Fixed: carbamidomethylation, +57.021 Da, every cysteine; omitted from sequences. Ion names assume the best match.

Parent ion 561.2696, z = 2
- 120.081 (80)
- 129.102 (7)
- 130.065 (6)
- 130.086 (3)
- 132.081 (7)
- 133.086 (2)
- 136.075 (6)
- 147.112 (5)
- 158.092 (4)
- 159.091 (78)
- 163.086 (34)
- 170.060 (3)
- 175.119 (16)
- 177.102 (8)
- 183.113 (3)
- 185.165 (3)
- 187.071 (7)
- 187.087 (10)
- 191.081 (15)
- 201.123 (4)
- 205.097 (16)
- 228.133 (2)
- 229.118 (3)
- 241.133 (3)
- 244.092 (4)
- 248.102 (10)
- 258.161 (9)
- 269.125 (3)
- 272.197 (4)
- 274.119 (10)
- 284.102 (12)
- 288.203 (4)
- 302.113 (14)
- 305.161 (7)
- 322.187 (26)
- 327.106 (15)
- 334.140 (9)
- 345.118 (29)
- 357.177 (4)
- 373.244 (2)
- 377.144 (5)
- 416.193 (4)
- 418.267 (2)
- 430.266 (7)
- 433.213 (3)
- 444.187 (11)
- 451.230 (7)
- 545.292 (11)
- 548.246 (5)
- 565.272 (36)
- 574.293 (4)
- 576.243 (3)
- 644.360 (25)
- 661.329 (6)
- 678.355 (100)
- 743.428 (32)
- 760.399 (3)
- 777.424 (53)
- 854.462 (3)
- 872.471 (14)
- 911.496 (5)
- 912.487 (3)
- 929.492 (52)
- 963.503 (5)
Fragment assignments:
Imm-F	120.081
y1-NH3	158.092
Imm-W	159.091
y1	175.119
int(LN)	228.133
int(NE)	244.092
y2-NH3	305.161
y2	322.187
b2-H2O	327.106
b2	345.118
int(LNE)	357.177
a3	416.193
b3	444.187
y3	451.230
y4-NH3	548.246
y4	565.272
y5-NH3	661.329
y5	678.355
y6-NH3	760.399
y6	777.424
y7	963.503
Best candidate: [Carbamyl]-DWVLNEFR
ID confidence: 99%
Mods: carbamylation on the N-terminus
Calculated monoisotopic mass: 1120.5302 Da
Bonds covered: 7 of 7
Protein's organism: Homo sapiens
Precursor neutral mass: 1120.525 Da

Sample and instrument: In terms of species, the sample is from Homo sapiens. Conditions of this sample: run type: fraction series; strain: HEK293; material: cells; dose: 250 µg peptide; fraction: 01. Proteins were proteolysed with trypsin. For these spectra the fragmentation method was HCD.